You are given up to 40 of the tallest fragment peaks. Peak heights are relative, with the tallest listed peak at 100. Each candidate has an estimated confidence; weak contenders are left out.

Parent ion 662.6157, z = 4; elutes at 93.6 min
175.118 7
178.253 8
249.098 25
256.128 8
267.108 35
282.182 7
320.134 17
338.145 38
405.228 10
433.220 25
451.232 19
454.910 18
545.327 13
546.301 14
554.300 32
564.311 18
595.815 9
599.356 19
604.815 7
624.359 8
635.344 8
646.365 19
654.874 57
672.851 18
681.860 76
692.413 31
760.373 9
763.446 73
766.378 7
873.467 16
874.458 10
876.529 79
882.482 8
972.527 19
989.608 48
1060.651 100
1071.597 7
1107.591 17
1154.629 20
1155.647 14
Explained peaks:
| m/z | ion |
|---|---|
| 175.118 | y1 |
| 882.482 | y7 |
| 1107.591 | y9 |
| 554.300 | y9++ |
| 604.815 | y10++ |
| 681.860 | y12++ |
| 454.910 | y12+++ |
| 760.373 | b6 |
| 873.467 | b7 |
| 972.527 | b8 |
| 1071.597 | b9 |
| 595.815 | y10-H2O++ |
| 672.851 | y12-H2O++ |
| 1154.629 | b10-H2O |
| 256.128 | internal PGT |
Suggested sequence: LYQFHAIVVTLPGTPQTEHLINR (fairly high, 90%)
Modifications: none
Chemical formula: C122H191N33O33
Error: +2.1 ppm
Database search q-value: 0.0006
Residues whose order the peaks leave open: L1-A6, T10-L11, P12-G13, P15-Q16, T17-N22

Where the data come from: Recorded for this sample: organism: Saccharomyces cerevisiae. Digested with trypsin. MS/MS fragmentation: HCD.